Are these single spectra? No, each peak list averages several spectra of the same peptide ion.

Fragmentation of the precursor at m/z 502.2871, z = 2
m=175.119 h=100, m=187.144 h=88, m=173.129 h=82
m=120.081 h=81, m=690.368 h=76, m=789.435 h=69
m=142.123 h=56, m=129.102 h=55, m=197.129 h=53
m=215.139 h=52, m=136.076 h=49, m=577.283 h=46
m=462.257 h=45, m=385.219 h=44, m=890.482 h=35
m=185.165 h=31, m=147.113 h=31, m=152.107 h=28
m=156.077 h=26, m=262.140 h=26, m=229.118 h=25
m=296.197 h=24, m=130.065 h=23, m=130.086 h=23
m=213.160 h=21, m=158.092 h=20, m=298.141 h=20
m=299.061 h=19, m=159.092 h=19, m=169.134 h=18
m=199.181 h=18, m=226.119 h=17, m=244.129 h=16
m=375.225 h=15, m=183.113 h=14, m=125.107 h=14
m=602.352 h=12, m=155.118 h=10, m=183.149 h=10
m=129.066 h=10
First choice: LTVLDSLS(+27.99)K
Posterior probability: 99%
Alternatives: none
PTMs: formylation on S8 | Molecular formula: C44H78N10O16 | Calculated mass: 1002.5597 Da | Explained intensity: 51% | Bond coverage: 8 of 8 | Source protein: Phosphoglycerate kinase (pgk, P0A799)
Interpreted peaks:
mz,ion
129.10,y1-H2O
130.09,y1-NH3
147.11,y1
185.17,int VL-CO
187.14,a2
197.13,b2-H2O
213.16,int VL
215.14,b2
229.12,int LD
244.13,y2-H2O
262.14,y2
296.20,b3-H2O
375.23,y3
462.26,y4
577.28,y5
690.37,y6
789.44,y7
890.48,y8

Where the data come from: The material is from Escherichia coli. Spectra were acquired by HCD fragmentation.